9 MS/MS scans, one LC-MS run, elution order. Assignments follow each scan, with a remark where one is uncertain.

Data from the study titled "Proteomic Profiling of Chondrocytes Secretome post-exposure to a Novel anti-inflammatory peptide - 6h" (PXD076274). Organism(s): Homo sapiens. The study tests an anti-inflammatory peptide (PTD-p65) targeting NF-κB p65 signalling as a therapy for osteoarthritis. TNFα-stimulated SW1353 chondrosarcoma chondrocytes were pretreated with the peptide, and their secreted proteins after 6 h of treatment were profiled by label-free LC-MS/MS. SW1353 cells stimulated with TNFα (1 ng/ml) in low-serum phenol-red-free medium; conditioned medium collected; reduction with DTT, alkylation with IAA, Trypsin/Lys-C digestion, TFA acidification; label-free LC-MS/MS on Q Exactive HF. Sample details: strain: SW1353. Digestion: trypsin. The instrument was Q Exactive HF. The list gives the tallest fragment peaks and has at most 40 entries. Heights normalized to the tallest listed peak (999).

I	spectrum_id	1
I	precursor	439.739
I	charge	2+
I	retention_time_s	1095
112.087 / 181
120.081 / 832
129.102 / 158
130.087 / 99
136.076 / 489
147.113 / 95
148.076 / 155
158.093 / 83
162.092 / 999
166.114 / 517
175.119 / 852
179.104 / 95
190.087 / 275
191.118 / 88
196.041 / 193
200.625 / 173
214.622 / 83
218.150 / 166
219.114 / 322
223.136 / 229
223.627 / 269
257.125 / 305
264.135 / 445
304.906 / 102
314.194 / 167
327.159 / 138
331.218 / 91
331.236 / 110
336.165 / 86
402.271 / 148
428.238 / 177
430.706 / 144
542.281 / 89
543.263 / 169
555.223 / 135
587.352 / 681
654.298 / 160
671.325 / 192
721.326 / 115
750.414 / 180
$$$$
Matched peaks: y1 +K at 147.11; y2 +A at 218.15; y3 +L at 331.24; y4 +A at 402.27; y6 +GQ at 587.35; y7 +Y at 750.41; y1-H2O at 129.10; y1-NH3 at 130.09; a2 at 264.14; GQA internal at 257.13; immonium Y at 136.08
Assignment: (+57.02)-AYGQALAK
Probability correct: 0.85
PTMs: carbamidomethylation on the N-terminus
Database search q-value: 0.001
Residues the ladder does not order: G3-Q4

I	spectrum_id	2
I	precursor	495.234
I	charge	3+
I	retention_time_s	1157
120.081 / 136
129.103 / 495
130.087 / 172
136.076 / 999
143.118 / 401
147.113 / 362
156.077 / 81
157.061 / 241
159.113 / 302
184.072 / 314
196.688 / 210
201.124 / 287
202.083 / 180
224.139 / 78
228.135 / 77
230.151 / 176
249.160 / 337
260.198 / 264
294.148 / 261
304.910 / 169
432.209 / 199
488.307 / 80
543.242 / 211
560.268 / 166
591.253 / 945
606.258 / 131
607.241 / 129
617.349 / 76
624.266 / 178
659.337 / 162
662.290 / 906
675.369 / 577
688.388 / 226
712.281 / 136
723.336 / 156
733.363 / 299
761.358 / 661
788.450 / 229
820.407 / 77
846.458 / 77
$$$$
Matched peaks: y1 +K at 147.11; y2 +M(+15.99) at 294.15; y5 +QSD at 624.27; y6 +V at 723.34; b4 at 591.25; b5 +A at 662.29; b6 +V at 761.36; y1-H2O at 129.10; y1-NH3 at 130.09; y2-CH4SO at 230.15; y4-CH4SO at 432.21; y5-CH4SO at 560.27; y5-H2O at 606.26; y5-NH3 at 607.24; y6-CH4SO at 659.34; a6 at 733.36; immonium F at 120.08
Assignment: (+57.02)-RFDDAVVQSDM(+15.99)K
Probability correct: 0.65

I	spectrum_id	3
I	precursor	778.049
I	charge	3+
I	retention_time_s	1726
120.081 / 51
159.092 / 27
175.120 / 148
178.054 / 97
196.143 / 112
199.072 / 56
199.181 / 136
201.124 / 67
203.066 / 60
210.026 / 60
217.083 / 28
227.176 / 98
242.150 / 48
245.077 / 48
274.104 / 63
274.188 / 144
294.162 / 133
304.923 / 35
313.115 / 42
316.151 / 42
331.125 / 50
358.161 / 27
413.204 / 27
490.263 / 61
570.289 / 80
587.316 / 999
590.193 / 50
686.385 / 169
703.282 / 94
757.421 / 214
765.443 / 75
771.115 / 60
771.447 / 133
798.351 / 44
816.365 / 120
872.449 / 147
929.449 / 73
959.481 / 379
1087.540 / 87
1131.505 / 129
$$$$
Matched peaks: y1 +R at 175.12; y2 +V at 274.19; y4 +SE at 490.26; y5 +P at 587.32; y5 2+ at 294.16; y6 +V at 686.39; y7 +A at 757.42; y8 +D at 872.45; y9 +S at 959.48; y10 +Q at 1087.54; b2 +LL at 227.18; b7 at 816.37; b8 +L at 929.45; b10 +SD at 1131.51; y5-NH3 at 570.29; b7-H2O at 798.35; a2 at 199.18; DT-H2O internal at 199.07; LS internal at 201.12; SD internal at 203.07; DT internal at 217.08; IQ internal at 242.15; ED internal at 245.08; SDA internal at 274.10; QSD-H2O internal at 313.12; LSD internal at 316.15; QSD internal at 331.13; DEL internal at 358.16; VPSE internal at 413.20
Assignment: LLDTEDELSDIQSDAVPSEVR as its M+1 isotope
Probability correct: 0.99
PTMs: none
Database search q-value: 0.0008
Residues the ladder does not order: D3-E7, S9-D10, S18-E19

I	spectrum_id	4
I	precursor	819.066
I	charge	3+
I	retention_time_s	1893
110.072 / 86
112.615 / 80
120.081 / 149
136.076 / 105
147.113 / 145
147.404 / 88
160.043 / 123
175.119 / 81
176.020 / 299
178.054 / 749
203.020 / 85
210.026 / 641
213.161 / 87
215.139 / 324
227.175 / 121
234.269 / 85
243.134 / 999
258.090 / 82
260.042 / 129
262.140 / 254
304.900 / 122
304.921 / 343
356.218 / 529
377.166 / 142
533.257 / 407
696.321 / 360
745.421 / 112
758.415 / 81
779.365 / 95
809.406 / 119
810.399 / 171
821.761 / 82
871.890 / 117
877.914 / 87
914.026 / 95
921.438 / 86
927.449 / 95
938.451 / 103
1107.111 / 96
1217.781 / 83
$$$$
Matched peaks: y1 +K at 147.11; y2 +D at 262.14; y3 +D at 377.17; y5 +GV at 533.26; y6 +Y at 696.32; y7 +L at 809.41; y8 +E at 938.45; y15 2+ at 871.89; b2 +LE at 243.13; b3 +L at 356.22; a2 at 215.14; LV internal at 213.16; LL internal at 227.18; immonium Y at 136.08
Assignment: LELLVGSPASC(+57.02)M(+15.99)ELELYGVDDK as its M+1 isotope
Probability correct: 0.90
PTMs: carbamidomethylation on C11 and oxidation on M12
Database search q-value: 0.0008
Residues the ladder does not order: L1-E2, L4-S7, P8-L14, G18-V19

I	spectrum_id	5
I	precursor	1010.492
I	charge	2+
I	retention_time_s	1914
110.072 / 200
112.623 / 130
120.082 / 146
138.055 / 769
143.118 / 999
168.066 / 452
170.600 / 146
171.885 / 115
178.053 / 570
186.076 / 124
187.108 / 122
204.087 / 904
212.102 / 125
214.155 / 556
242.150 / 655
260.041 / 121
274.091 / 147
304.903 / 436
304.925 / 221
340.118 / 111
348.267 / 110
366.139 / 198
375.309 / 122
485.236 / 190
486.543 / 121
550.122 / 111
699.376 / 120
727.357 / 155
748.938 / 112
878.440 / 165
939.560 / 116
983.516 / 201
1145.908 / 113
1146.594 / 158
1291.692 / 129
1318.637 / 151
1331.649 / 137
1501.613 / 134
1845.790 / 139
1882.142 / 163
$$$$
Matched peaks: y5 at 699.38; y8 +GIN at 983.52; y9 +Y at 1146.59; b2 +(+57.02)-IA at 242.15; b4 +QD at 485.24; b6 +LE at 727.36; a1 at 143.12; a2 at 214.16; immonium F at 120.08
Assignment: (+57.02)-IAQDLEM(+15.99)YGINYFEIK
Probability correct: 0.35

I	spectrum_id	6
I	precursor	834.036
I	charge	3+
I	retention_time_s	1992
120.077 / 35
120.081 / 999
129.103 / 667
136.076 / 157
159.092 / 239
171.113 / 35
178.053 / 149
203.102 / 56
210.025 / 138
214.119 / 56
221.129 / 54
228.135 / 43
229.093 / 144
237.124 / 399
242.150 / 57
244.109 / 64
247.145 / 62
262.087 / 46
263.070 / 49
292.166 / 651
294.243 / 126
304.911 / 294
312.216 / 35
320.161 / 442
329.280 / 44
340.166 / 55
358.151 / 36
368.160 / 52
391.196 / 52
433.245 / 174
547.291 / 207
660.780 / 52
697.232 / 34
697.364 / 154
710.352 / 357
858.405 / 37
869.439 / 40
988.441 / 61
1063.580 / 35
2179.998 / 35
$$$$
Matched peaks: y2 +FA at 237.12; b2 +(+57.02)-VY at 320.16; b3 +I at 433.25; b4 +N at 547.29; b5 +Y at 710.35; b7 +YD at 988.44; a1 at 129.10; a2 at 292.17; NV internal at 214.12; IN internal at 228.14; NN internal at 229.09; GW internal at 244.11; M(+15.99)N internal at 262.09; DM(+15.99) internal at 263.07; GWN internal at 358.15; YIN internal at 391.20; immonium F at 120.08; immonium Y at 136.08; immonium W at 159.09
Assignment: (+57.02)-VYINYYDM(+15.99)NAANVGWNNSTFA
Probability correct: 0.40

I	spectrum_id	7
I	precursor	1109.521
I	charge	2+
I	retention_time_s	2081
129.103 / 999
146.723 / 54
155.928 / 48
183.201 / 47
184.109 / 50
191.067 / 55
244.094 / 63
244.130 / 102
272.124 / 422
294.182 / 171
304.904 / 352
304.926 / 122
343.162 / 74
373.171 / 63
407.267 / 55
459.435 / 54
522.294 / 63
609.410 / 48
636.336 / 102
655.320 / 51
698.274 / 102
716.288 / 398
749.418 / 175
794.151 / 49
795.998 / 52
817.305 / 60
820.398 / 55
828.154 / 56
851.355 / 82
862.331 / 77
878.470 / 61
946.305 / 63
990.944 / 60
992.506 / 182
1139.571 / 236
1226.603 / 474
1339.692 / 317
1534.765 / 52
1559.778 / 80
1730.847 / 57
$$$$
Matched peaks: y2 +FK at 294.18; y3 +L at 407.27; y4 +D at 522.29; y5 +N at 636.34; y6 +L at 749.42; y7 +E at 878.47; y8 +N at 992.51; y9 +F at 1139.57; y10 +S at 1226.60; y11 +I at 1339.69; y13 +GY at 1559.78; y15 +GN at 1730.85; b2 +(+57.02)-VD at 272.12; b3 +T at 373.17; b7 at 716.29; b7-H2O at 698.27; b8-NH3 at 862.33; a1 at 129.10; a2 at 244.13; NE internal at 244.09; LND internal at 343.16
Assignment: (+57.02)-VDTDGNGYISFNELNDLFK
Probability correct: 0.70

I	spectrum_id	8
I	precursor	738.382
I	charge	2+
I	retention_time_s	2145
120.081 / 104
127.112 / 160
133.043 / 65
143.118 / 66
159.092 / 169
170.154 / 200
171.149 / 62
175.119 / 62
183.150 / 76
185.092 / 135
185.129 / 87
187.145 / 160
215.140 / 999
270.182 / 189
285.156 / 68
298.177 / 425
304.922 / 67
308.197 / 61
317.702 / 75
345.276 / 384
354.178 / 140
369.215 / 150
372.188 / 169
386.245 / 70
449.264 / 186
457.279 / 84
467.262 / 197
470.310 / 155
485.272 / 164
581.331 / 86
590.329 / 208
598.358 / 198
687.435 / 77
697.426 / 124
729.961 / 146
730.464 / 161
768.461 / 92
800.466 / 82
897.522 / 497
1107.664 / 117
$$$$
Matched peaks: y2 +PV at 215.14; b3 +(+57.02)-LGG at 285.16; b4 +S at 372.19; b5 +L at 485.27; b6 +I at 598.36; b7 +V at 697.43; b8 +A at 768.46; b4-H2O at 354.18; b5-H2O at 467.26; b9-H2O at 897.52; a1 at 143.12; a5 at 457.28; immonium F at 120.08; immonium C(cam) at 133.04
Assignment: (+57.02)-LGGSLIVAFEGC(+57.02)PV
Probability correct: 0.75

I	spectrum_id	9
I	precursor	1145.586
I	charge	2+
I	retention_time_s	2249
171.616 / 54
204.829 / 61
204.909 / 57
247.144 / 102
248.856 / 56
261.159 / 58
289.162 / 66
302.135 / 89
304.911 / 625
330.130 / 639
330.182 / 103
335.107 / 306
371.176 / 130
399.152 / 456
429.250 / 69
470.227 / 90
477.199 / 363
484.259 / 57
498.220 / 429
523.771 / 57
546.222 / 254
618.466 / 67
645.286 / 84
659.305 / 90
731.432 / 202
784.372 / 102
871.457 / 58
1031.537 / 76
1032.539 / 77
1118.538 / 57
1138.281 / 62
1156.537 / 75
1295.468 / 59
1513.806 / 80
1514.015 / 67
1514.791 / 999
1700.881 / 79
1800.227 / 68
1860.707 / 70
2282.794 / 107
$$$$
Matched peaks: y7 at 731.43; y10 +GQN(+0.98) at 1031.54; y14 at 1514.79; y16 +SV at 1700.88; b3 +DDV at 330.13; b4 +F at 477.20; b6-H2O at 659.31; a3 at 302.14; PC(+57.02)I internal at 371.18; PC(+57.02)IL internal at 484.26; y10 iso1 at 1032.54
Assignment: DDVFLSVPC(+57.02)ILGQN(+0.98)GISDLVK
Probability correct: 0.85
PTMs: carbamidomethylation on C9 and deamidation on N14
Residues the ladder does not order: D1-V3, S6-V7, P8-L11, G12-N14, G15-K21